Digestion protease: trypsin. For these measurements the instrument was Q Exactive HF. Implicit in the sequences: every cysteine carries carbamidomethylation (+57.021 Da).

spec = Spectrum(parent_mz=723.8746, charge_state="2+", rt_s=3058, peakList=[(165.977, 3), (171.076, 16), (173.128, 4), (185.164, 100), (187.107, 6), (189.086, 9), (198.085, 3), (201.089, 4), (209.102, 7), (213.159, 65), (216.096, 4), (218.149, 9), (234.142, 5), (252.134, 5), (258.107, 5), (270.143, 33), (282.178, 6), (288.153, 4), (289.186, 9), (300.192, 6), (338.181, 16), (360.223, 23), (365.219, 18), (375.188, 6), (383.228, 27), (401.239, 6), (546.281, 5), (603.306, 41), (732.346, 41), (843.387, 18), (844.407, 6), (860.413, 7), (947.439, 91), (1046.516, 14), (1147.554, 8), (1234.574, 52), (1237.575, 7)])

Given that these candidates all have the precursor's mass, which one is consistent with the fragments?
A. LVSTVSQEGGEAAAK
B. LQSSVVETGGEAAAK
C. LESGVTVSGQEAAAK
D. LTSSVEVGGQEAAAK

Answer: A

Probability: 99%
Peak labels:
171.076  internal ST-H2O
185.164  a2
187.107  internal VS
189.086  internal ST
198.085  internal SQ-H2O
213.159  b2
216.096  internal SQ
218.149  y2
258.107  internal QE
270.143  internal VST-H2O
282.178  b3-H2O
288.153  internal VST
289.186  y3
300.192  b3
360.223  y4
375.188  internal STVS
383.228  b4-H2O
401.239  b4
546.281  y6
603.306  y7
732.346  y8
843.387  y9-NH3
860.413  y9
947.439  y10
1046.516  y11
1147.554  y12
1234.574  y13